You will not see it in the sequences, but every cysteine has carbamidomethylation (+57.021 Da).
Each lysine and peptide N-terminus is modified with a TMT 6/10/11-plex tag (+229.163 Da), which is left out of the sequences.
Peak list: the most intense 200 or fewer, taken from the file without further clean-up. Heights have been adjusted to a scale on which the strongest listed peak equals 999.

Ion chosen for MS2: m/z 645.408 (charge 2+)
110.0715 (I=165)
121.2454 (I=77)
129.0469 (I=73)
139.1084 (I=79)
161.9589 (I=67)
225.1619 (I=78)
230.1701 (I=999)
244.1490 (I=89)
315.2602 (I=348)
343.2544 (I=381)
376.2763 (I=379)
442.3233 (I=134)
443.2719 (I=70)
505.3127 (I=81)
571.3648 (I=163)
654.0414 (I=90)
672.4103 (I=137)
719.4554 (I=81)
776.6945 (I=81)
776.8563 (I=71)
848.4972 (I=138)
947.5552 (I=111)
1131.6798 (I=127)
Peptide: LVETLEK - 0.99
Modified residues: only the fixed ones | Formula: C53[13C]8H106N10[15N]2O17 | Cleavages seen: 6 of 6 | Order taken from the database: none
Marked peaks: tag ion at 230.1701, a(1) at 315.2602, b(1) at 343.2544, y(1) at 376.2763, b(2) at 442.3233, y(2) at 505.3127, b(3) at 571.3648, b(4) at 672.4103, y(4) at 719.4554, y(5) at 848.4972, y(6) at 947.5552

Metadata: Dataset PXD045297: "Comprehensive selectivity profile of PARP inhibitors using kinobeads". Derived from Homo sapiens. Digestion protease: trypsin.